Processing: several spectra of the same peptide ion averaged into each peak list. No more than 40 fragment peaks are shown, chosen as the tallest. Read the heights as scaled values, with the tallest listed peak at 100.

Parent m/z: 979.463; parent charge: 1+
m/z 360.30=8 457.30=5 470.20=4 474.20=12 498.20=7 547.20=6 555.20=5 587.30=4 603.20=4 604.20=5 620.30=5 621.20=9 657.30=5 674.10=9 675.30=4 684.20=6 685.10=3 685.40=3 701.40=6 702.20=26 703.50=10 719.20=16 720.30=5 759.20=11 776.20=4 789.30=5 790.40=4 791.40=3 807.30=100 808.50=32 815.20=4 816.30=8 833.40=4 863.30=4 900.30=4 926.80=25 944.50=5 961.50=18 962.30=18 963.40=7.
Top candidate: GDWFNVGGK (99%)
Formula: C45H62N12O13; Explained intensity: 34%; Source protein: Bifunctional polyhydroxybutyrate synthase / ABC transporter periplasmic binding protein (ydcS, P76108); Species: Escherichia coli; Stretches of unproven order: G1-D2, N5-V6, G7-K9
Ions assigned: 807.30 is y7, 719.20 is b6, 474.20 is y5, 621.20 is y6, 720.30 is b6 iso1

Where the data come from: Biological source: Escherichia coli. The fragments were produced by CID. Fragment masses are of low resolution, good to about 0.5 m/z.